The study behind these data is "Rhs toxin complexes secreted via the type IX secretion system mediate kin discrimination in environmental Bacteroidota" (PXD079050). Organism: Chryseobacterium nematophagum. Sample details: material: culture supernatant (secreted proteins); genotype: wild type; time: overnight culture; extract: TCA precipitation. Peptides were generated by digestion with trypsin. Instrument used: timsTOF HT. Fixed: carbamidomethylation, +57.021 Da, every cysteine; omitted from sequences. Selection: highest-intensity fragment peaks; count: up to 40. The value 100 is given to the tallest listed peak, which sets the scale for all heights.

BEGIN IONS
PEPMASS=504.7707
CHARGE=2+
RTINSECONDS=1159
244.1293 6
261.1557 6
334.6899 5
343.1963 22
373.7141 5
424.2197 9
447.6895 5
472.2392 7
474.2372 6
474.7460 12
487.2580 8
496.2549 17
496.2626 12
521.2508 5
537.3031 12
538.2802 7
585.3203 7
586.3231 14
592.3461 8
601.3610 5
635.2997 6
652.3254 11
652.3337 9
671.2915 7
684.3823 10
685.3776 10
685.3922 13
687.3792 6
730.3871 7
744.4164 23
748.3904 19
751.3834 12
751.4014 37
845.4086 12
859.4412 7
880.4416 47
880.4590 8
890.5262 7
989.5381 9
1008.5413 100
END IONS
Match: KEVN(+0.98)LYNK (99%)
Theoretical neutral mass: 1007.5288 Da | Precursor error: -1.9 ppm | Explained intensity: 56% | Backbone bonds with an ion: 6 of 7 | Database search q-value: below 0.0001 | Precursor neutral mass: 1007.527 Da | Order taken from the database: N7-K8
Annotation: y2 261.1557 | y3 424.2197 | y4 537.3031 | y5 652.3337 | y6 751.4014 | y7 880.4416 | b4 472.2392 | b5 585.3203 | b6 748.3904 | y2-NH3 244.1293 | y5-NH3 635.2997 | b6-H2O 730.3871 | b7-NH3 845.4086 | prec-NH3^2 496.2549 | prec 1008.5413